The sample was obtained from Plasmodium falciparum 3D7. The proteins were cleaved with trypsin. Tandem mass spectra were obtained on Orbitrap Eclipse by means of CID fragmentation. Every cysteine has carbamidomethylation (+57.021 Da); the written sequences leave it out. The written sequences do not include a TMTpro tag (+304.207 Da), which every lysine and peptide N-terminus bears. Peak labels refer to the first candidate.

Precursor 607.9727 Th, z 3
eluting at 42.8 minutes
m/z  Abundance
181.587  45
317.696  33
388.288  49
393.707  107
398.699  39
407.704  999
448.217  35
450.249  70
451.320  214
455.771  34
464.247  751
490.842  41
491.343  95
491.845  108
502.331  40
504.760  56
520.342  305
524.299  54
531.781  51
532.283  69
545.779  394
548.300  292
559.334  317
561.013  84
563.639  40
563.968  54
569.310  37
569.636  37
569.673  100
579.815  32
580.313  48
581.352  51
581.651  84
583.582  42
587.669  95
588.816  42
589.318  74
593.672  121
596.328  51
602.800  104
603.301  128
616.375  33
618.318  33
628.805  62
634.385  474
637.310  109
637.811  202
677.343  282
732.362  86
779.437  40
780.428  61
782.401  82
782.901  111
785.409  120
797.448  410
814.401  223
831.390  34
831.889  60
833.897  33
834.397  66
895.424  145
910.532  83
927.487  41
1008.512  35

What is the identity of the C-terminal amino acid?
K, that is, lysine.

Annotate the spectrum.
451.320  y1 +K
618.318  y2 +S[Phospho]
732.362  y3 +N
895.424  y4 +Y
448.217  y4^2
1008.512  y5 +L
504.760  y5^2
637.811  y7^2 +EH
548.300  b2 +NE
677.343  b3 +E
814.401  b4 +H
407.704  b4^2
927.487  b5 +L
464.247  b5^2
545.779  b6^2 +Y
602.800  b7^2 +N
520.342  y2-H3PO4
634.385  y3-H3PO4
317.696  y3-H3PO4^2
797.448  y4-H3PO4
910.532  y5-H3PO4
455.771  y5-H3PO4^2
524.299  y6-H3PO4^2
588.816  y7-H3PO4^2
628.805  y7-H2O^2
398.699  b4-H2O^2
637.310  b8-H3PO4^2
603.301  b7^2 isotope

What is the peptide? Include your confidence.
NEEHLYNS[Phospho]K
Certainty: secure

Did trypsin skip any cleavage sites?
None.

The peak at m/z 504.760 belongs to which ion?
You are looking at y5^2 at m/z 504.760, which corresponds to the last 5 residues (LYNSK), charge 2+.